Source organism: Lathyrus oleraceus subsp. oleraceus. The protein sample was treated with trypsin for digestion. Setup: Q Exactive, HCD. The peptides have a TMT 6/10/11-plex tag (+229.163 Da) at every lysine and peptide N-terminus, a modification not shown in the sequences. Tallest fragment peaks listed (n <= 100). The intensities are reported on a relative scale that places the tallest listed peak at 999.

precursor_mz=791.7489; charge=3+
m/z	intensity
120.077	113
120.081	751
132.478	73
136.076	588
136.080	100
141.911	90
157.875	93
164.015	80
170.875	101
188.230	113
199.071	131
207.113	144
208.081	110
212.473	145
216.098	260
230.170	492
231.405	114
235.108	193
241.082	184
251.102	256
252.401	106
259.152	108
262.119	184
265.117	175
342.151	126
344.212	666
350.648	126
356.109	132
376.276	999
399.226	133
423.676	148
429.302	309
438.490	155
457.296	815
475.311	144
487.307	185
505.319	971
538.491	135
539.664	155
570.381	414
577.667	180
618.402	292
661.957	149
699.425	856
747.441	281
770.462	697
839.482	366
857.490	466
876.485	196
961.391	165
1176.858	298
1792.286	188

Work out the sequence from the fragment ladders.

Precursor m/z 791.7489, charge 3+, neutral mass 2372.225 Da.

Stepping through the y ions from the C-terminus, beginning from water plus a proton (19.018):
y1 376.276: +357.258 = K(+229.16)
y2 505.319: +129.043 = E
y3 618.402: +113.083 = L/I
y4 747.441: +129.039 = E
y5 876.485: +129.044 = E
Beyond the last y ion, up to the whole peptide (MH+): 1496.75 = a gap, not read here

Beginning at a proton (1.007), read the b ions from the N-terminus:
b1 344.212: +343.205 = N with the terminal +229.16
b2 457.296: +113.084 = L/I
b3 570.381: +113.085 = L/I
b4 699.425: +129.044 = E
b5 770.462: +71.037 = A
b6 857.490: +87.028 = S

Given the precursor mass, the b ion at 857.490 and the y ion at 876.485 break bonds that are 640.26 apart: a gap, not read here

Together the steps give NLLEAS{640.26}EELEK, with each open stretch written as its mass. Read L as L or I.

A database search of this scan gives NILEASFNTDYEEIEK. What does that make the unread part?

The gap of 640.26 is FNTDY, calculated 640.249.
Peptide mass: 2372.215 Da (calculated).

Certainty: 99%
Matched peaks: F immonium 120.081, Y immonium 136.076, SF-CO internal 207.113, NT internal 216.098, tag ion 230.170, SF internal 235.108, FN internal 262.119, b1+ 344.212, y1+ 376.276, a2+ 429.302, b2+ 457.296, y2-H2O+ 487.307, y2+ 505.319, b3+ 570.381, y3+ 618.402, b4+ 699.425, y4+ 747.441, b5+ 770.462, b6-H2O+ 839.482, b6+ 857.490, y5+ 876.485